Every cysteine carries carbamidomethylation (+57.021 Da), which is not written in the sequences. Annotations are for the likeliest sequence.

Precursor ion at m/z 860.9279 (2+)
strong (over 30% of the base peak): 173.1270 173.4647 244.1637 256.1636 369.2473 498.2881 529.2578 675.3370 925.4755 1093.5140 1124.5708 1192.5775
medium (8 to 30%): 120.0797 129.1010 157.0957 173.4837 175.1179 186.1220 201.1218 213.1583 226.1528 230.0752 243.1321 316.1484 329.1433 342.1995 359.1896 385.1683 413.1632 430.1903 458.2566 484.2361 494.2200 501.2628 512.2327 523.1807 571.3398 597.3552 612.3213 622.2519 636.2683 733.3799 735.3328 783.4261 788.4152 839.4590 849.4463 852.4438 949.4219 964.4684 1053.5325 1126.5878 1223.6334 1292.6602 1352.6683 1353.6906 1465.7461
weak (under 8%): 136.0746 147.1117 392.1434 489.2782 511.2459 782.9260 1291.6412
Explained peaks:
- y1, 147.11
- y2, 244.16
- y3, 359.19
- y4, 458.26
- y5, 571.34
- y7, 849.45
- y8, 964.47
- y9, 1093.51
- y10, 1192.58
- y11, 1291.64
- b2, 201.12
- b3, 316.15
- b4, 430.19
- b5, 529.26
- y1-H2O, 129.10
- y2-H2O, 226.15
- b4-NH3, 413.16
- b5-H2O, 511.25
- b5-NH3, 512.23
- a2, 173.13
- a5, 501.26
- internal-DNV, 329.14
- internal-EDF, 392.14
- internal-EDFM, 523.18
- F immonium, 120.08
Proposed peptide: SLDNVVEDFMIVDPK
Probability: 99%
Other possibilities: none close
Monoisotopic mass: 1719.8389 Da
Precursor mass error: +1.3 ppm
Intensity explained: 44%
Bonds covered: 12 of 14
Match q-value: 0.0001
Protein's organism: Labeo rohita
Neutral mass: 1719.841 Da
Order not shown by the fragments: S1-L2, F9-M10

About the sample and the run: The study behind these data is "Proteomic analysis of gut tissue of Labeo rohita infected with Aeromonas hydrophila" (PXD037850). Material from Labeo rohita was analysed. The proteins underwent trypsin digestion. Precursors were fragmented using HCD; instrument: Orbitrap Fusion.